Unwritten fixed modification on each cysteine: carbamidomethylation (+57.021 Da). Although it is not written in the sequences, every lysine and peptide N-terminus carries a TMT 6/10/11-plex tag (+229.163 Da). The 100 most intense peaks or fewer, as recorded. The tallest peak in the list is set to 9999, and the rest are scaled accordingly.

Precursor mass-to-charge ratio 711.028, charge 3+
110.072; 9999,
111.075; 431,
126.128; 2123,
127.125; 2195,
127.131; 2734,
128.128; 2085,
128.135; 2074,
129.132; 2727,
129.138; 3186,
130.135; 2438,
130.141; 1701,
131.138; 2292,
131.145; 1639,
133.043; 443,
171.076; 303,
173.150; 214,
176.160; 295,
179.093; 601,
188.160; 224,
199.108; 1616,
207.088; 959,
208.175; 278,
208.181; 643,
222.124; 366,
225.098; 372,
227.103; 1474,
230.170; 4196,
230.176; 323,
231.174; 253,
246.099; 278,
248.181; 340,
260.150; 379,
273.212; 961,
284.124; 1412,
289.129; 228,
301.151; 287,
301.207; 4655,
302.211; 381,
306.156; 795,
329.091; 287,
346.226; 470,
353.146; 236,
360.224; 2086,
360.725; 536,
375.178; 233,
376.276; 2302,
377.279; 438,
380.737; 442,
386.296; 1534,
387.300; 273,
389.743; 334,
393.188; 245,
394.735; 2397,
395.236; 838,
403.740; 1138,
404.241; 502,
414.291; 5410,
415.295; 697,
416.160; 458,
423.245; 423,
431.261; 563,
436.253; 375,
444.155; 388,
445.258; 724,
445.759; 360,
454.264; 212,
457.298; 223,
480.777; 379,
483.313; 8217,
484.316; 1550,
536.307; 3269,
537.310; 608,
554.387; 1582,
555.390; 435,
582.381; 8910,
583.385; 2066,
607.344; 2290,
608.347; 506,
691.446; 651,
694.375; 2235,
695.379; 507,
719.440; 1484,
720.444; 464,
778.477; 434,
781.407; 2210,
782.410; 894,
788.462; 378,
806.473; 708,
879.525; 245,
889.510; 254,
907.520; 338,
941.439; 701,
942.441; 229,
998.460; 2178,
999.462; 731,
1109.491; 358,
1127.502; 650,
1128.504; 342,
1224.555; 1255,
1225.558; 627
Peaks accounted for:
- 110.07: imm H
- 111.08: imm H iso1
- 126.13: reporter
- 127.13: reporter
- 127.13: reporter
- 128.13: reporter
- 128.14: reporter
- 129.13: reporter
- 129.14: reporter
- 130.14: reporter
- 130.14: reporter
- 131.14: reporter
- 131.15: reporter
- 133.04: imm C(cam)
- 199.11: internal-TP
- 207.09: internal-HS-H2O
- 225.10: internal-HS
- 227.10: internal-PE
- 230.17: cleaved tag
- 231.17: cleaved tag iso1
- 273.21: a1
- 284.12: internal-PEG
- 301.21: b1
- 302.21: b1 iso1
- 306.16: internal-S[-18.0106]VH
- 360.22: b5(2+)
- 360.73: b5(2+) iso1
- 376.28: y1
- 377.28: y1 iso1
- 386.30: a2
- 387.30: a2 iso1
- 393.19: internal-S[-18.0106]VHS
- 394.74: b6-H2O(2+)
- 395.24: b6-H2O(2+) iso1
- 403.74: b6(2+)
- 404.24: b6(2+) iso1
- 414.29: b2
- 415.30: b2 iso1
- 444.16: internal-PEGC
- 445.26: b7-H2O(2+)
- 445.76: b7-H2O(2+) iso1
- 454.26: b7(2+)
- 483.31: b3
- 484.32: b3 iso1
- 536.31: y2
- 537.31: y2 iso1
- 554.39: a4
- 555.39: a4 iso1
- 582.38: b4
- 583.39: b4 iso1
- 607.34: y3
- 608.35: y3 iso1
- 691.45: a5
- 694.38: y4
- 695.38: y4 iso1
- 719.44: b5
- 720.44: b5 iso1
- 778.48: a6
- 781.41: y5
- 782.41: y5 iso1
- 788.46: b6-H2O
- 806.47: b6
- 879.53: a7
- 889.51: b7-H2O
- 907.52: b7
- 941.44: y6
- 942.44: y6 iso1
- 998.46: y7
- 999.46: y7 iso1
- 1109.49: y8-H2O
- 1127.50: y8
- 1128.50: y8 iso1
- 1224.56: y9
- 1225.56: y9 iso1
Likeliest peptide: AIS[-18.0106]VHSTPEGCSSACK
Chance of being right: 0.90
Calculated monoisotopic mass: 2130.0604 Da; Explained intensity: 93%; Cleavages seen: 15 of 15; Protein match: Insulin-like growth factor 2 mRNA-binding protein 1 (IGF2BP1, Q9NZI8); Residues: 243-258; Neutral mass: 2130.062 Da

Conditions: The sample originates from Homo sapiens. Sample conditions: run type: fraction series; material: cells; fraction: 8. Digested with trypsin. Spectra were recorded on Q Exactive HF using HCD fragmentation.